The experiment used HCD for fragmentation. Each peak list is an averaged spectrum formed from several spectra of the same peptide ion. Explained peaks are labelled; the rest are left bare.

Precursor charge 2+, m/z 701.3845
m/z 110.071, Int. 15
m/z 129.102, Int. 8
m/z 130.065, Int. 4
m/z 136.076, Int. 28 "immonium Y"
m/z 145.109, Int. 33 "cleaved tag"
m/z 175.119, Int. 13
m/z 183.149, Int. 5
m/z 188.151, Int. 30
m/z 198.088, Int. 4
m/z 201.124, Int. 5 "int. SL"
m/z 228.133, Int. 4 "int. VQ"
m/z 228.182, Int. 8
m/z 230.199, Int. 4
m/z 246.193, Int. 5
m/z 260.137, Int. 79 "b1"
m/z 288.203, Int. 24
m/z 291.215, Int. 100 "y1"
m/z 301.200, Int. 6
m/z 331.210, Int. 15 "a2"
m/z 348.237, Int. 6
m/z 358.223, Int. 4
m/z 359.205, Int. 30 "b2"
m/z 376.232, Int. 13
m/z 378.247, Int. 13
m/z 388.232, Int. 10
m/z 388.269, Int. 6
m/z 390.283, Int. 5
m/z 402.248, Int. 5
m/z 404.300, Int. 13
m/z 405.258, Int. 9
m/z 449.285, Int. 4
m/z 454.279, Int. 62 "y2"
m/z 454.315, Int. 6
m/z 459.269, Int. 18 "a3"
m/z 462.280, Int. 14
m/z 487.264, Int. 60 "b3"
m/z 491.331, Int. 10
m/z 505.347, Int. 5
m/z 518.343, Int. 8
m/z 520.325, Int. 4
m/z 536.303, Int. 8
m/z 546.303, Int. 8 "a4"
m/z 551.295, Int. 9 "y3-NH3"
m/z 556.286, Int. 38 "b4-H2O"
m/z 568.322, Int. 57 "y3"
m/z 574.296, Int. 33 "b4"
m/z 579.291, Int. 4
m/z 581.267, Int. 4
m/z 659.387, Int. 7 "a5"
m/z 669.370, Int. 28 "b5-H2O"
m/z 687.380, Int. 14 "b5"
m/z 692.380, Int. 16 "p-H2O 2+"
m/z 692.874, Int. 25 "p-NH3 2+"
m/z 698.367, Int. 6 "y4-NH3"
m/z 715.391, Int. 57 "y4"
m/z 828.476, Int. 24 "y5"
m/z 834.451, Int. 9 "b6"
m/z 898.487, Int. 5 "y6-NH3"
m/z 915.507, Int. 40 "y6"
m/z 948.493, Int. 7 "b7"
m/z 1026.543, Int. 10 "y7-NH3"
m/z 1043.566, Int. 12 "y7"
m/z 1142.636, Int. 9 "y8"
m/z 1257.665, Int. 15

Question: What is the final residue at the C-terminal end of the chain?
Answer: Lysine, K.

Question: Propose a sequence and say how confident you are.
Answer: [+144.1021]-DVQSLFNYK[+144.1021] - 99%

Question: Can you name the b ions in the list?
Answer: b1, b2, b3, b4, b5, b6 and b7.

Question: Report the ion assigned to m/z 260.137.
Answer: The ion b1 gives the peak at m/z 260.137; it corresponds to the first residue (D), charge 1+.

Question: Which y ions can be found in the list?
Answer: y1, y2, y3, y4, y5, y6, y7 and y8.